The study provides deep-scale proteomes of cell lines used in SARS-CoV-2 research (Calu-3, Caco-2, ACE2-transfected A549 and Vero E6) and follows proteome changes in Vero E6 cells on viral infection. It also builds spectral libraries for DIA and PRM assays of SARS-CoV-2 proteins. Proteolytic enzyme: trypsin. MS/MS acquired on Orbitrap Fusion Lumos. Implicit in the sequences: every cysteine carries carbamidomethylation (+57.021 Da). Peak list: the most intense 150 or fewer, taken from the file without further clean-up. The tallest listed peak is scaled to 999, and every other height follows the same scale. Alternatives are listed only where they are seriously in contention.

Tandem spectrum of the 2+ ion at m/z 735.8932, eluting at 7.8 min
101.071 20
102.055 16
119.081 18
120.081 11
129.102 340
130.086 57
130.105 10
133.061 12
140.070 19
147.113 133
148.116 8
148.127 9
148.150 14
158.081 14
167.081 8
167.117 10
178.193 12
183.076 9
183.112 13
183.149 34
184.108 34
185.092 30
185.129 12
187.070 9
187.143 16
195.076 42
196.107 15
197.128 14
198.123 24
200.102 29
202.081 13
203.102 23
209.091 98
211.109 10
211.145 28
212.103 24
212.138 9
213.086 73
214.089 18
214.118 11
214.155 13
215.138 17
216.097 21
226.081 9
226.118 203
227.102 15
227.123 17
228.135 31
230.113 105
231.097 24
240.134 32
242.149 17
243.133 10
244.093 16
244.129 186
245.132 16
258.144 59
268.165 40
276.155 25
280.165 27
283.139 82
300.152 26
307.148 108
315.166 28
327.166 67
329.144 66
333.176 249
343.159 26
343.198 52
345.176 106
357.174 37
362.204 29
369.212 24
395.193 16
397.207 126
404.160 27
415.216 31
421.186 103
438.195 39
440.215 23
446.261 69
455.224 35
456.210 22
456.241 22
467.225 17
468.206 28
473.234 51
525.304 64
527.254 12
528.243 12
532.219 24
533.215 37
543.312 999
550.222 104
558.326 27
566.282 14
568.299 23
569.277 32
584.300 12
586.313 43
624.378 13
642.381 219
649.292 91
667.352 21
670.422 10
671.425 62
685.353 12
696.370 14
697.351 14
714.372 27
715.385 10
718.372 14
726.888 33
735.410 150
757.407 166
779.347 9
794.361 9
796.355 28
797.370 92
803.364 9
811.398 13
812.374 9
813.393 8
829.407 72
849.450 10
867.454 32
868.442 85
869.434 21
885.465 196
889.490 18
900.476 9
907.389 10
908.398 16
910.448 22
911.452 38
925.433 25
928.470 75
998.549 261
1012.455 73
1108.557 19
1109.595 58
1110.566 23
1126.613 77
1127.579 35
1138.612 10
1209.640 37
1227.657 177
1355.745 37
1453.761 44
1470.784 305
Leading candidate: DKTQLQDVPLGEK (near certain)
PTMs: none
Error: -0.5 ppm
Share of listed intensity explained: 68%
Bond coverage: 12 of 12
Precursor neutral mass: 1469.772 Da
Peak identities: 147.11 -> y1, 276.16 -> y2, 333.18 -> y3, 446.26 -> y4, 543.31 -> y5, 642.38 -> y6, 757.41 -> y7, 885.47 -> y8, 998.55 -> y9, 1126.61 -> y10, 1227.66 -> y11, 1355.75 -> y12, 244.13 -> b2, 345.18 -> b3, 473.23 -> b4, 586.31 -> b5, 714.37 -> b6, 829.41 -> b7, 928.47 -> b8, 1138.61 -> b10, 129.10 -> y1-H2O, 130.09 -> y1-NH3, 258.14 -> y2-H2O, 315.17 -> y3-H2O, 525.30 -> y5-H2O, 867.45 -> y8-H2O, 868.44 -> y8-NH3, 1209.64 -> y11-H2O, 226.12 -> b2-H2O, 227.10 -> b2-NH3, 327.17 -> b3-H2O, 455.22 -> b4-H2O, 456.21 -> b4-NH3, 696.37 -> b6-H2O, 697.35 -> b6-NH3, 811.40 -> b7-H2O, 812.37 -> b7-NH3, 911.45 -> b8-NH3, 558.33 -> a5, 900.48 -> a8, 726.89 -> precursor-H2O 2+, 1470.78 -> precursor, 183.15 -> internal PL-CO, 187.07 -> internal GE, 197.13 -> internal VP, 211.15 -> internal PL, 212.10 -> internal TQ-H2O, 214.16 -> internal QL-CO, 216.10 -> internal QD-CO, 230.11 -> internal TQ, 242.15 -> internal QL, 244.09 -> internal QD, 268.17 -> internal PLG, 343.16 -> internal QDV, 343.20 -> internal TQL, 357.17 -> internal LQD, 397.21 -> internal PLGE, 440.22 -> internal QDVP, 456.24 -> internal LQDV, 101.07 -> immonium Q, 102.06 -> immonium E, 130.11 -> y1-H2O isotope, 148.12 -> y1 isotope, 227.12 -> b2-H2O isotope, 245.13 -> b2 isotope